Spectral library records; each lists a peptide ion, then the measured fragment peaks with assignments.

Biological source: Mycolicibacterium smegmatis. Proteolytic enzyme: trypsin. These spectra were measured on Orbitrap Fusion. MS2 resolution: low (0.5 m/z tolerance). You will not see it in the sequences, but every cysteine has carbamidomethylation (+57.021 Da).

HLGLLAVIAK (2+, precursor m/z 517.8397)
129.1|23[y1-H2O] 130.1|46
132.2|8 136.0|25
141.1|29 147.1|20[y1]
157.1|13 158.1|13
159.1|100 160.1|8
169.1|12 170.0|11
173.2|22 175.1|46
185.0|18 187.1|19
200.2|8[y2-H2O] 201.2|18[y2-NH3]
217.1|23 218.2|25[y2]
223.1|31[a2] 231.0|8
245.5|37 249.1|10
251.2|30[b2] 259.6|35
272.1|18 295.3|23
300.2|17 331.2|14[y3]
332.1|17 355.2|18
361.2|24 381.2|12
396.5|9 399.3|10
403.5|18 417.3|24
451.8|49 454.2|17
460.4|53 461.4|16
503.4|17 508.4|40[precursor-H2O^2+]
531.3|26 553.0|24
561.2|19 567.3|13
589.3|30 605.4|17[b6]
614.3|10[y6] 632.3|35
636.4|31 676.3|8
679.4|14 697.4|10
704.5|35[b7] 715.4|9
734.4|9 735.5|54
784.5|11[y8] 817.4|8[b8]
833.3|9 921.4|11
Certainty: almost certain, 99%

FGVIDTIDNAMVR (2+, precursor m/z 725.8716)
120.2|17 129.1|33
136.1|58 147.1|15
155.1|12 157.1|12[y1-H2O]
159.0|22 169.1|17
175.1|49[y1] 185.1|34
187.1|21[b2-H2O] 197.1|11
199.1|16 201.1|18
205.1|69[b2] 213.1|14
217.1|12 221.1|14
227.2|18 229.1|16
244.1|15 249.2|16
258.1|15 259.1|23
284.2|16 298.3|27
304.2|55[b3] 333.2|17
341.2|12 345.2|13
355.2|12 369.2|27
395.2|13 405.3|15[y3]
446.3|31 476.2|14[y4]
492.1|22 514.3|12[b5-H2O]
559.4|39 568.3|12
569.4|12 571.3|15
590.3|47[y5] 591.3|20[y5 iso1]
672.5|11 705.3|49[y6]
717.2|15 757.2|11
792.4|13 818.5|18[y7]
835.5|20 840.3|12
856.0|15 919.5|50[y8]
920.4|23[y8 iso1] 930.0|13
956.6|11 983.6|60
984.5|16 1016.4|18[y9-H2O]
1034.5|100[y9] 1035.5|30[y9 iso1]
1147.6|52[y10] 1148.5|16[y10 iso1]
Certainty: almost certain, 99%

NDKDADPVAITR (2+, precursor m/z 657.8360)
129.1|100 130.2|8
157.2|5[y1-H2O] 175.0|53[y1]
183.0|11 184.1|5
185.1|9 198.0|5
202.1|19[a2] 209.1|6
213.0|9[b2-NH3] 226.1|47
230.1|12[b2] 241.1|7
244.0|23 254.1|19
276.2|12[y2] 295.2|9
296.1|11 315.1|10
323.2|14 341.2|24[b3-NH3]
342.1|11 358.1|11[b3]
371.2|30[y3-H2O] 383.2|12
385.2|10 389.3|18[y3]
430.2|15 439.3|13
456.2|11[b4-NH3] 457.4|14
460.3|27[y4] 472.3|17
473.2|20[b4] 501.5|12
516.2|9[a5] 543.4|37[y10^2+]
544.3|8 545.3|11
550.5|62 559.3|11[y5]
600.9|16[y11^2+] 607.1|43
640.8|26 649.6|19
664.6|11 713.5|6
721.9|22 722.9|11
758.3|5 771.4|47[y7]
772.5|20[y7 iso1] 779.6|16
780.4|5 825.4|7[y8-NH3]
842.4|78[y8] 843.4|33[y8 iso1]
872.4|6 930.1|5
957.5|92[y9] 958.5|54[y9 iso1]
967.6|5 1085.6|12[y10]
Certainty: almost certain, 99%